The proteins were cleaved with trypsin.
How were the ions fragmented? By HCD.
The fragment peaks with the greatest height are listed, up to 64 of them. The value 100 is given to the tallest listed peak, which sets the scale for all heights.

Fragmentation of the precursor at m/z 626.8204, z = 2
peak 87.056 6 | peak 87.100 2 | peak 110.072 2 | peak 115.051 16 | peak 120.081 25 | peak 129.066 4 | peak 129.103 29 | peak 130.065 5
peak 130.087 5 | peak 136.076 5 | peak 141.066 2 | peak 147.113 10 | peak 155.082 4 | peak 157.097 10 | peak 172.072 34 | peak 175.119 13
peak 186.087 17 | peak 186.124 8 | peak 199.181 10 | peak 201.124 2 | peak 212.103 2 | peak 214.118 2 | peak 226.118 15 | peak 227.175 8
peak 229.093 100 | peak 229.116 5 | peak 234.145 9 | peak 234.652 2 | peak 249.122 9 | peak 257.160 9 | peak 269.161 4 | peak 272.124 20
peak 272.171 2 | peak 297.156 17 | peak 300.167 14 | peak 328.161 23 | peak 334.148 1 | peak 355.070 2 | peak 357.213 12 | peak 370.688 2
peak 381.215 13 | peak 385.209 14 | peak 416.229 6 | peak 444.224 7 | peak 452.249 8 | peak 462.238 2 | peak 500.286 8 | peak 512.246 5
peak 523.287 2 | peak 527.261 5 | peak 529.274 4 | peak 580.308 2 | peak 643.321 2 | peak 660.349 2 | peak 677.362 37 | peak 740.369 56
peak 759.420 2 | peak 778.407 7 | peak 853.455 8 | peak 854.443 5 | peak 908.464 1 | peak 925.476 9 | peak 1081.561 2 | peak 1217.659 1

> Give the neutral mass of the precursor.
Subtract 1.00728 from the m/z and multiply the result by 2: 1251.626 Da.

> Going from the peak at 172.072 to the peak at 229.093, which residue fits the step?
Subtraction gives 57.021, which matches the residue mass of glycine (G) (57.021).

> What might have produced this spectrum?
[Carbamyl]-AGGVFTPGAAFSK - 0.99

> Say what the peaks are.
229.093 (b3), 677.362 (y7), 172.072 (b2), 129.103 (y1-18), 120.081 (F immonium), 328.161 (b4), 297.156 (internal PGAA), 115.051 (b1), 226.118 (internal PGA), 300.167 (a4), 381.215 (y3), 157.097 (internal GV), 147.113 (y1), 234.145 (y2), 925.476 (y9), 249.122 (internal FT), 452.249 (y4), 778.407 (y8), 444.224 (internal PGAAF), 87.056 (a1), 130.087 (y1-17), 129.066 (internal GA), 155.082 (internal PG), 580.308 (y6), 523.287 (y5), 1081.561 (y11), 214.118 (internal GGV)

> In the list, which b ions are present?
b1, b2, b3 and b4.

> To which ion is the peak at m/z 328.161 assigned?
m/z 328.161 represents b4, namely the first 4 residues (AGGV), charge 1+.

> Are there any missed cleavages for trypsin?
Zero.